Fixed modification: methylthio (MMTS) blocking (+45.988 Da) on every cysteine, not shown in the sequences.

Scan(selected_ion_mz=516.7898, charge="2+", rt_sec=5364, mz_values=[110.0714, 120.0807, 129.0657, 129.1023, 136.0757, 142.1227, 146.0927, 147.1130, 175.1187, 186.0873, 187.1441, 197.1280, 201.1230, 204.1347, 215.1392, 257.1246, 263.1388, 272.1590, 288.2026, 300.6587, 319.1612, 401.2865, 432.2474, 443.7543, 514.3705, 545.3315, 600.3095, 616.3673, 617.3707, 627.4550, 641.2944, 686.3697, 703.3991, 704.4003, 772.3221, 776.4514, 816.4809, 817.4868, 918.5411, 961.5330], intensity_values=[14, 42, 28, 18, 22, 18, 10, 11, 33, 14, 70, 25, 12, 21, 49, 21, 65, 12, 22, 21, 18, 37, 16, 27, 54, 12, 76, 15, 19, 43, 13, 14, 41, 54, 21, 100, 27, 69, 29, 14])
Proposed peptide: AGQCLLLLR (99%)
Mods: only the fixed ones
Elemental formula: C44H81N13O11S2
Calculated mass: 1031.5620 Da
Backbone bonds with an ion: 8 of 8
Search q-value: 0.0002
From protein: RGD1565685 protein (Cxhxorf38, B1WBZ6)
Position in protein: 21-29
Organism: Rattus norvegicus
Order not shown by the fragments: none
Ion assignments: 129.0657 = b(2) | 175.1187 = y(1) | 257.1246 = b(3) | 288.2026 = y(2) | 401.2865 = y(3) | 514.3705 = y(4) | 627.4550 = y(5) | 776.4514 = y(6) | 961.5330 = y(8)
Likely also present: LTLSALLDGK, charge 2, m/z 515.81; its peaks: 147.1130 = y(1) | 204.1347 = y(2) | 215.1392 = b(2) | 319.1612 = y(3) | 432.2474 = y(4) | 545.3315 = y(5) | 616.3673 = y(6) | 703.3991 = y(7) | 816.4809 = y(8)

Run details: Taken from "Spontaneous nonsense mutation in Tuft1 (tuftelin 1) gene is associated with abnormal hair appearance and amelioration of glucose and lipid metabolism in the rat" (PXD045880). Sample origin: Rattus norvegicus. Liver powder solubilised in 1% SDS, reduced with TCEP, alkylated with MMTS, SP4 cleanup, Lys-C/trypsin digestion, C18 desalting; 50 cm C18 nanoLC, 120 min gradient, Orbitrap Exploris 480 DDA with FAIMS (-40/-60 V). The proteins had been digested by trypsin. MS instrument: Orbitrap Exploris 480 | fragmentation: HCD.